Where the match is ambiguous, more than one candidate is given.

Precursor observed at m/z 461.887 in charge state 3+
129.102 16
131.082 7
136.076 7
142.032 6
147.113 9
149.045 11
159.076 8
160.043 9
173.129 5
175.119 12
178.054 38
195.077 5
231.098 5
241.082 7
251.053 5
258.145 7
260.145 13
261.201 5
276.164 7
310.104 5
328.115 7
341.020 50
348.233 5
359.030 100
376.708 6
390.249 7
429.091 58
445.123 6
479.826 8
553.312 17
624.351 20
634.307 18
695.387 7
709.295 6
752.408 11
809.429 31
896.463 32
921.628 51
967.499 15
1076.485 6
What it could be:
  EESAASGGAAYSKR (99%)
Modifications: none
Formula: C56H90N18O23
Matched intensity: 28%
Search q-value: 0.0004
Protein's organism: Mus musculus
Precursor neutral mass: 1382.639 Da
Order taken from the database: E1-A4, S12-K13
Labelled peaks: 175.119 -> y1 +R; 390.249 -> y3 +SK; 553.312 -> y4 +Y; 624.351 -> y5 +A; 695.387 -> y6 +A; 752.408 -> y7 +G; 376.708 -> y7 2+; 809.429 -> y8 +G; 896.463 -> y9 +S; 967.499 -> y10 +A; 241.082 -> b2-H2O; 328.115 -> b3-H2O; 231.098 -> a2; 136.076 -> immonium Y

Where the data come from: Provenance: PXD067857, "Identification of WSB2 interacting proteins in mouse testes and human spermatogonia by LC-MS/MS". Species listed for the study: Homo sapiens and Mus musculus. Protein cleavage by trypsin. The data come from Orbitrap Fusion Lumos. Processing: isotope clusters collapsed and converted to charge 1; other peaks left as measured.